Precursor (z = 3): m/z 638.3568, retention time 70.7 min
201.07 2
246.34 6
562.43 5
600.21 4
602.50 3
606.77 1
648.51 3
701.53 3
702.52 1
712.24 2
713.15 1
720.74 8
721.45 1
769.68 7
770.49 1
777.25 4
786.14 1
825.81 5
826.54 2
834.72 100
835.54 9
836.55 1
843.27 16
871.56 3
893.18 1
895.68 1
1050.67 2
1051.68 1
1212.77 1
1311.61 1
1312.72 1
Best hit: DIFNKGYGFGLVKLDVK, probability 0.99
Intensity explained: 80% | Cleavages seen: 9 of 16 | Protein match: Non-selective voltage-gated ion channel VDAC2 (VDAC2, A0A8V0ZHE8) | Residues: 49-65 | Measured neutral mass: 1912.049 Da
Fragment matches: 246.34 -> y2 | 562.43 -> y15+++ | 602.50 -> y5 | 648.51 -> y12++ | 701.53 -> y6 | 702.52 -> y6 M+1 | 720.74 -> b13++ | 769.68 -> y14++ | 777.25 -> b14++ | 834.72 -> b15++ | 843.27 -> y15++ | 871.56 -> y8 | 1212.77 -> b11

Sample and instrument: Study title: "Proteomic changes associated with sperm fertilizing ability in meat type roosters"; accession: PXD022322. The sample material stems from Gallus gallus. Experimental condition: material: spermatozoa. Enzyme: trypsin. Source instrument: LTQ Orbitrap Velos. MS2 resolution: low (0.5 m/z tolerance).